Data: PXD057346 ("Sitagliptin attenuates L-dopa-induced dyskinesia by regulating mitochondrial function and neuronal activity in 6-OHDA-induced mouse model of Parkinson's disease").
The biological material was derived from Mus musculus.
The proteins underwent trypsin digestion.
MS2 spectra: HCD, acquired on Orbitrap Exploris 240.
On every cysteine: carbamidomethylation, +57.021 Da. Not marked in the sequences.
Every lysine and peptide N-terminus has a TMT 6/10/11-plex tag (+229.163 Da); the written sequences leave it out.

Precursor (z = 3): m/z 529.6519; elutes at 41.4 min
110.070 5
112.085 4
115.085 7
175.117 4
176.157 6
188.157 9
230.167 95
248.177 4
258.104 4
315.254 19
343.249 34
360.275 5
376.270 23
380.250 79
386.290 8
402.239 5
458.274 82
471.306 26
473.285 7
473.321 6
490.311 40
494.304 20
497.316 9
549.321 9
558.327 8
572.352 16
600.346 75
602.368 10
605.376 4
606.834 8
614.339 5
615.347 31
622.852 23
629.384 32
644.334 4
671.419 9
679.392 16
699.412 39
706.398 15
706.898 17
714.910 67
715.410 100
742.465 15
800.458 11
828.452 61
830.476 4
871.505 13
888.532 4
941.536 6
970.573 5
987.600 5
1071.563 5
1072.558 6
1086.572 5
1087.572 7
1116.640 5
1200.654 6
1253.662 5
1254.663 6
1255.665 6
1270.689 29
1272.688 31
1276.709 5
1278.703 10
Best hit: LQEVEIRNK (prob. 0.99)
Chemical formula: C64[13C]8H125N17[15N]2O20 | Monoisotopic mass: 1585.9557 Da | Intensity explained: 55% | Bonds covered: 8 of 8 | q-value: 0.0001 | Protein's organism: Mus musculus | Neutral mass: 1585.934 Da | Order not fixed by the main ion series: none
Ions assigned:
110.070 5 n/a
112.085 4 Imm-R-NH3
115.085 7 n/a
175.117 4 n/a
176.157 6 n/a
188.157 9 n/a
230.167 95 tag ion
248.177 4 n/a
258.104 4 int(QE)
315.254 19 a1
343.249 34 b1
360.275 5 n/a
376.270 23 y1
380.250 79 y4^2
386.290 8 n/a
402.239 5 n/a
458.274 82 n/a
471.306 26 b2
473.285 7 y2-NH3
473.321 6 n/a
490.311 40 y2
494.304 20 y6^2
497.316 9 n/a
549.321 9 b7^2
558.327 8 n/a
572.352 16 a3
600.346 75 b3
602.368 10 n/a
605.376 4 n/a
606.834 8 n/a
614.339 5 y8-NH3^2
615.347 31 n/a
622.852 23 y8^2
629.384 32 y3-NH3
644.334 4 n/a
671.419 9 a4
679.392 16 n/a
699.412 39 b4
706.398 15 n/a
706.898 17 n/a
714.910 67 n/a
715.410 100 n/a
742.465 15 y4-NH3
800.458 11 a5
828.452 61 b5
830.476 4 n/a
871.505 13 y5-NH3
888.532 4 y5
941.536 6 b6
970.573 5 y6-NH3
987.600 5 y6
1071.563 5 n/a
1072.558 6 n/a
1086.572 5 n/a
1087.572 7 n/a
1116.640 5 y7
1200.654 6 n/a
1253.662 5 n/a
1254.663 6 n/a
1255.665 6 n/a
1270.689 29 n/a
1272.688 31 n/a
1276.709 5 n/a
1278.703 10 n/a